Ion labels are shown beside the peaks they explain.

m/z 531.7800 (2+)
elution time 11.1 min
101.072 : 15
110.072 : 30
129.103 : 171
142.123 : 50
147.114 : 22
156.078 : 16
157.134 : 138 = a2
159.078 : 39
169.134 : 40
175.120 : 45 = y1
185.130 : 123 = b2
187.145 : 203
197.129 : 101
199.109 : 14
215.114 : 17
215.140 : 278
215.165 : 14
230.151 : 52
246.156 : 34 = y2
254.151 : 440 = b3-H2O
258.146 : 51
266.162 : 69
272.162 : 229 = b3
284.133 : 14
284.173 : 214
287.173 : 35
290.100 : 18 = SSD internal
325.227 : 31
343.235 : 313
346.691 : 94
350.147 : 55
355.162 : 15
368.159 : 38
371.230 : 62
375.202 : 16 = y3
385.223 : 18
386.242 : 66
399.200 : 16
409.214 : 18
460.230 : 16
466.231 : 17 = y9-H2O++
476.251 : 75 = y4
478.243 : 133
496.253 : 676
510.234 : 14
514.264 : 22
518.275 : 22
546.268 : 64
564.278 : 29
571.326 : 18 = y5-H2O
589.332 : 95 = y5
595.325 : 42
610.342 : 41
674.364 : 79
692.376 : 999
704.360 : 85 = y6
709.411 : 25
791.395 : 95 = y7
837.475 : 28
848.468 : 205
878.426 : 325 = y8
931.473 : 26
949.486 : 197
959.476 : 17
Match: LASSDITEAR (secure, 99%)
PTMs: none; Molecular formula: C43H75N13O18; Calculated mass: 1061.5353 Da; Precursor mass error: +9.5 ppm; Cleavages seen: 8 of 9; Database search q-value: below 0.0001; Protein match: Quinolinate synthase (nadA, A0A8S0X3A6); Measured neutral mass: 1061.545 Da; Residues whose order the peaks leave open: L1-A2
Likely co-fragmented peptide: ITGVPVPDHK, charge 2, m/z 531.80; its peaks: 147.11 [y1], 215.14 [b2], 284.17 [y2], 371.23 [b4], 399.20 [y3], 496.25 [y4], 595.33 [y5], 692.38 [y6], 848.47 [y8]

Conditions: organism=Acididesulfobacillus acetoxydans. Conditions of this sample: strain: DSM 29876; material: cells; medium: anoxic basal medium with glycerol and yeast extract; time: mid-exponential phase; treatment: nitrate as electron acceptor (20 mM nitrate). Peptides were generated by digestion with trypsin. MS/MS on Orbitrap Exploris 480, fragmentation by HCD.